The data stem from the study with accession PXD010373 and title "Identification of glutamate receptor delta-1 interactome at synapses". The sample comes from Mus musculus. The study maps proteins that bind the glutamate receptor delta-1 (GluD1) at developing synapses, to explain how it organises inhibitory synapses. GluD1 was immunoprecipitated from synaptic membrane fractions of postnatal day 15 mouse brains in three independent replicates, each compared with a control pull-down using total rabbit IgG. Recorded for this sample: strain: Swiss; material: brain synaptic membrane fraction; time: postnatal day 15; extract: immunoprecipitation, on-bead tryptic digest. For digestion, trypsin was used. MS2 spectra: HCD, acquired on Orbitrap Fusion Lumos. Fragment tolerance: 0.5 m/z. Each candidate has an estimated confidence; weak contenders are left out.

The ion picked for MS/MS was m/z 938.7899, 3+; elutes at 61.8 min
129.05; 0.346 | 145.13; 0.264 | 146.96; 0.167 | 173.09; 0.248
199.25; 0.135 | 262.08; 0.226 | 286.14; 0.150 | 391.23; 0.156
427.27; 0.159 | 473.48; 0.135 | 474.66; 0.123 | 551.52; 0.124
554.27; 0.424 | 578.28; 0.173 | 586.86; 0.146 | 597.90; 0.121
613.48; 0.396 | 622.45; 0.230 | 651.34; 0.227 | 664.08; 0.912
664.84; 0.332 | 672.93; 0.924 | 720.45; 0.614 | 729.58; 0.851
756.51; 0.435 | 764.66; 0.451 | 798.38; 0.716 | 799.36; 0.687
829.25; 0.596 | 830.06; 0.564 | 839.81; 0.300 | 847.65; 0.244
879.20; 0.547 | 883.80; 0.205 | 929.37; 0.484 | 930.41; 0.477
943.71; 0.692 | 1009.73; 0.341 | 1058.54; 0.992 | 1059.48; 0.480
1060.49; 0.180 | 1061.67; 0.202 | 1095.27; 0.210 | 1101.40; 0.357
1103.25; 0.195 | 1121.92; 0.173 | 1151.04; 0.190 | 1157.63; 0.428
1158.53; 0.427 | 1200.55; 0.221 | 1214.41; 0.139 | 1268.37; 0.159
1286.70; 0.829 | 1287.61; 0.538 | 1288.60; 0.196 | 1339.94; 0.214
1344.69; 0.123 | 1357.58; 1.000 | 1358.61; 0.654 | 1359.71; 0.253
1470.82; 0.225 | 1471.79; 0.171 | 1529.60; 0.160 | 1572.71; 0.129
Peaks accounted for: y1 at 146.96, y2 at 262.08, y3 at 391.23, y4 at 554.27, y6 at 798.38, y7 at 929.37, y8 at 1058.54, y9 at 1157.63, y10 at 1286.70, y11 at 1357.58, y12 at 1470.82, y22(2+) at 1200.55, b2 at 173.09, b12(2+) at 586.86, b13(2+) at 622.45, b14 at 1344.69, b14(2+) at 672.93, b15(2+) at 729.58, b17(2+) at 829.25, b18(2+) at 879.20, b19(2+) at 943.71, y1-H2O at 129.05, b13-H2O(2+) at 613.48, b14-H2O(2+) at 664.08, b15-H2O(2+) at 720.45, b24-H2O(2+) at 1268.37, a2 at 145.13, y8+i at 1059.48, y10+i at 1287.61, y11+i at 1358.61, y12+i at 1471.79
Rank 1: TADKNKLEGAGSATIAEVEMPFYEDK - very strong
Modified residues: none
Monoisotopic mass: 2813.3429 Da
Mass error: +1.8 ppm
Intensity explained: 64%
Bond coverage: 15 of 25
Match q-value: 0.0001
Protein match: Microtubule-associated protein 2 (Map2, P20357)
Protein positions: 539-564
Organism: Mus musculus
Neutral mass: 2813.348 Da
Order not fixed by the main ion series: T1-A2, D3-K4, N5-S12, P21-F22